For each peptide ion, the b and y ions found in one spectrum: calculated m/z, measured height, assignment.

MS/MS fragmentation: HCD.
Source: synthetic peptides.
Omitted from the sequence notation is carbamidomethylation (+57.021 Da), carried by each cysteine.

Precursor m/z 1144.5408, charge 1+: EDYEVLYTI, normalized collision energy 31
233.150 230 y(2)
245.077 320 b(2)
408.140 999 b(3)
537.183 989 b(4)
636.251 689 b(5)
749.335 280 b(6)

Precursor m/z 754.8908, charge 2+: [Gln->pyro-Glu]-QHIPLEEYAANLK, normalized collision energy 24
147.113 20 y(1)
249.098 649 b(2)
260.197 10 y(2)
340.192 20 y(6)++
362.182 879 b(3)
374.240 20 y(3)
445.277 30 y(4)
459.235 30 b(4)
469.235 10 y(8)++
516.314 30 y(5)
572.319 40 b(5)
574.303 180 y(10)++
630.845 80 y(11)++
679.377 40 y(6)
701.362 30 b(6)
808.420 60 y(7)
830.404 20 b(7)
937.463 80 y(8)
993.468 10 b(8)
1050.547 30 y(9)
1064.505 10 b(9)
1135.542 10 b(10)
1147.599 999 y(10)
1249.585 10 b(11)
1260.683 30 y(11)

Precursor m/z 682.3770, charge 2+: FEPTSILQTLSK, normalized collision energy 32
147.113 40 y(1)
234.145 150 y(2)
277.118 340 b(2)
347.229 60 y(3)
448.277 170 y(4)
544.322 999 y(10)++
576.335 200 y(5)
689.419 460 y(6)
802.503 190 y(7)
889.535 719 y(8)
990.583 430 y(9)
1087.636 669 y(10)

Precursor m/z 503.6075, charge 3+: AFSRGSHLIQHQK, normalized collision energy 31
147.113 559 y(1)
275.171 220 y(2)
372.183 999 b(7)++
383.732 230 y(6)++
412.230 260 y(3)
428.725 619 b(8)++
452.262 360 y(7)++
485.267 220 b(9)++
540.289 280 y(4)
549.296 340 b(10)++
606.299 150 b(6)
617.826 450 b(11)++
645.855 230 y(11)++
653.373 769 y(5)
681.855 300 b(12)++
719.389 160 y(12)++
743.358 689 b(7)
766.457 330 y(6)
969.526 100 b(9)
1097.585 200 b(10)